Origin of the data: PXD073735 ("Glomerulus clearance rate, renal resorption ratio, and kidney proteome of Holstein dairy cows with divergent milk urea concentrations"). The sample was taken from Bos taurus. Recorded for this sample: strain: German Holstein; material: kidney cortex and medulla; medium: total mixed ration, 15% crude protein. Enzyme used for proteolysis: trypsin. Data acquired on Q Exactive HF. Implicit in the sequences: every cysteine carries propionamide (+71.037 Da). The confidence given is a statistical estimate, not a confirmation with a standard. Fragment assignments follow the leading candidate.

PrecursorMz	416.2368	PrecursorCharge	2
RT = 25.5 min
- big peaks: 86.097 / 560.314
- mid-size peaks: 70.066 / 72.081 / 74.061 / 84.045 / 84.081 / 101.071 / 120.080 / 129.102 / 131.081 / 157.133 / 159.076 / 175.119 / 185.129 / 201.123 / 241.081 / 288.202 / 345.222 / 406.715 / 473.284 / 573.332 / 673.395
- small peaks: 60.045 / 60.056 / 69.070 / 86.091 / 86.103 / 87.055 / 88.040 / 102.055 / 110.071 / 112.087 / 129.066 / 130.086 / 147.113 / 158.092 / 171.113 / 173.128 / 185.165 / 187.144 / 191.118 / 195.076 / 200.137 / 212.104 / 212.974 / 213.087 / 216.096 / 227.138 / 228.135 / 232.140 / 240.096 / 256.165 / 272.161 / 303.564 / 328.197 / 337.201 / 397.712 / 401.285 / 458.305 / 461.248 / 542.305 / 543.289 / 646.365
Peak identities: [(175.119, "y1 +R"), (232.140, "y2 +G"), (345.222, "y3 +L"), (473.284, "y4 +Q"), (560.314, "y5 +S"), (673.395, "y6 +I"), (337.201, "y6(2+)"), (159.076, "b2 +SA"), (272.161, "b3 +I"), (158.092, "y1-17"), (328.197, "y3-17"), (542.305, "y5-18"), (543.289, "y5-17"), (60.045, "a1"), (131.081, "a2"), (157.133, "internal AI-28"), (171.113, "internal LG"), (173.128, "internal IS-28"), (185.129, "internal AI"), (201.123, "internal IS"), (216.096, "internal SQ"), (84.045, "immonium Q-17"), (86.097, "immonium L/I"), (101.071, "immonium Q"), (112.087, "immonium R-17")]
Ranking:
- SAISQLGR	0.99
Mods: none
Elemental formula: C34H62N12O12
Precursor mass error: -2.4 ppm
Explained intensity: 68%
Bond coverage: 6 of 7
Residues whose order the peaks leave open: S1-A2